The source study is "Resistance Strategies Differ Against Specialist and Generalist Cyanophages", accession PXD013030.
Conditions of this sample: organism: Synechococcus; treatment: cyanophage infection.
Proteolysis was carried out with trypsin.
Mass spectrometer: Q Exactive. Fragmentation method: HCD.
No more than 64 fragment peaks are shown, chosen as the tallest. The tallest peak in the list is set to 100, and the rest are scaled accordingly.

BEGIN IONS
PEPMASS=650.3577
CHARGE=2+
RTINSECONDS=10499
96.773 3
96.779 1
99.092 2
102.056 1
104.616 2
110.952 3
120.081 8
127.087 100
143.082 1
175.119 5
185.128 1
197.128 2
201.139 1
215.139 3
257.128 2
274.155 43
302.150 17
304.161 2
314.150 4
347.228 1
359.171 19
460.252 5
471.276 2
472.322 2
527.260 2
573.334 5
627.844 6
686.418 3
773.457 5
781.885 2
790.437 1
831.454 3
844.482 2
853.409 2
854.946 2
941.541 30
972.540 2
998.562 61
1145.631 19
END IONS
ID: [Carbamidomethyl]-PFGPASLLGVER [more likely than not, 80%]
Neutral mass: 1298.701 Da
Peaks accounted for: 127.087 is a1, 998.562 is y10, 274.155 is a2, 941.541 is y9, 1145.631 is y11, 359.171 is b3, 302.150 is b2, 120.081 is immonium F, 573.334 is y5, 460.252 is y4, 773.457 is y7, 175.119 is y1, 686.418 is y6, 471.276 is y9++, 844.482 is y8, 304.161 is y2, 527.260 is b5, 102.056 is immonium E